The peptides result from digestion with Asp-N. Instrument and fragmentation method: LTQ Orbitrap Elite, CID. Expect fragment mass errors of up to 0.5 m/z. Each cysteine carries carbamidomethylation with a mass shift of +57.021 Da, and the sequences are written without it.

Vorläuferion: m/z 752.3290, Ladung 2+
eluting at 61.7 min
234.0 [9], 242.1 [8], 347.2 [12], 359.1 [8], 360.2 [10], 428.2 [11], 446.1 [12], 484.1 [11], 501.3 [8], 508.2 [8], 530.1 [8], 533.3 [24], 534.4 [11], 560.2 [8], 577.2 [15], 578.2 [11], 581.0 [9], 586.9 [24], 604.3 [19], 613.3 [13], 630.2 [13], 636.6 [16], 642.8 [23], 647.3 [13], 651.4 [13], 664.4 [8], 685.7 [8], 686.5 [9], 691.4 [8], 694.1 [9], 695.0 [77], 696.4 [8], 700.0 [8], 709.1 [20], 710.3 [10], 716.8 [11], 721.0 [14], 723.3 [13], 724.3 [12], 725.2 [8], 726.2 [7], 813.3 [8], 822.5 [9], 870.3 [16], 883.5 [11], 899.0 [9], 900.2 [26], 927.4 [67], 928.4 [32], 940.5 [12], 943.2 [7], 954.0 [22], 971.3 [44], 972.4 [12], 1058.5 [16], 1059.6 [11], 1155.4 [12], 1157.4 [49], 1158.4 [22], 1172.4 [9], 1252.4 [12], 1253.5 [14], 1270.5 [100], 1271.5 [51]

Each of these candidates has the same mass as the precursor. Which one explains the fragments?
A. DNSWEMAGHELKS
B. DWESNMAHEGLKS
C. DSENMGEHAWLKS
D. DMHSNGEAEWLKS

Best fit: C

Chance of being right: 0.99
Matched peaks: 1270.5 b(11)+, 695.0 y(12)++, 927.4 y(8)+, 1271.5 b(11)+ 13C, 1157.4 b(10)+, 971.3 b(9)+, 928.4 y(8)+ 13C, 900.2 b(8)+, 586.9 y(10)++, 533.3 y(4)+, 1158.4 b(10)+ 13C, 604.3 y(5)+, 870.3 y(7)+, 1058.5 y(9)+, 577.2 b(5)+, 1253.5 b(11)-NH3+, 651.4 y(11)++, 972.4 b(9)+ 13C, 446.1 b(4)+, 1252.4 b(11)-H2O+, 347.2 y(3)+, 534.4 y(4)+ 13C, 1059.6 y(9)+ 13C, 428.2 b(4)-H2O+, 234.0 y(2)+, 1172.4 y(10)+, 685.7 y(12)-H2O++, 560.2 b(5)-NH3+, 943.2 a(9)+